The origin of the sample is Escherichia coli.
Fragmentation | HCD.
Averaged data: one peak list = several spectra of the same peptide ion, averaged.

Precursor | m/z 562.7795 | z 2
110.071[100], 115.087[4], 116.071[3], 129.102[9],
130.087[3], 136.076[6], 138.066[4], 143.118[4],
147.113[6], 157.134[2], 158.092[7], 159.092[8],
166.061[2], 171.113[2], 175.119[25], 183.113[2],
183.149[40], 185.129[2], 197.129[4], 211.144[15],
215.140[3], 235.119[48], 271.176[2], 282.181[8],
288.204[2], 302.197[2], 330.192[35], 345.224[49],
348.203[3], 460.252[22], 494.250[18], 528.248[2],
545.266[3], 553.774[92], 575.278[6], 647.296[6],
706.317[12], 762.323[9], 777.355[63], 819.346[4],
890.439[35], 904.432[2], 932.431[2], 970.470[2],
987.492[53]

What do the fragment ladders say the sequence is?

Precursor at m/z 562.7795 and 2+, hence neutral mass 1123.544 Da.

For the y series, read from the C-terminus and start from water plus a proton (19.018):
y1 175.119: +156.101 = R
y2 288.204: +113.085 = L/I
y3 345.224: +57.020 = G
y4 460.252: +115.028 = D
y5 575.278: +115.026 = D
y6 706.317: +131.039 = M
y7 777.355: +71.038 = A
y8 890.439: +113.084 = L/I
y9 987.492: +97.053 = P
MH+ minus the last y ion: 137.06 = H

b series, N-terminal residue first, counted from a proton (1.007):
b2 235.119: +234.112 = maybe A + Y, or F + S, or H + P; order not shown
b3 348.203: +113.084 = L/I

We match the spectrum to HPIAMDDGLR, calculated mass 1123.544 Da. Note that the steps do not separate L from I.

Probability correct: 0.99
Peak labels: {"y1": 175.119, "y2": 288.204, "y3": 345.224, "y4": 460.252, "y5": 575.278, "y6": 706.317, "y7": 777.355, "y8": 890.439, "y9": 987.492, "y9++": 494.250, "b2": 235.119, "b3": 348.203, "y1-NH3": 158.092, "y2-NH3": 271.176, "y9-NH3": 970.470, "b3-H2O": 330.192, "b6-H2O": 647.296, "b7-H2O": 762.323, "b8-H2O": 819.346, "b9-H2O": 932.431, "prec-H2O++": 553.774, "internal GL-CO": 143.118, "internal IA-CO": 157.134, "internal GL": 171.113, "internal PI-CO": 183.149, "internal IA": 185.129, "internal PI": 211.144, "internal PIA": 282.181, "internal PIAMD": 528.248, "imm. H": 110.071}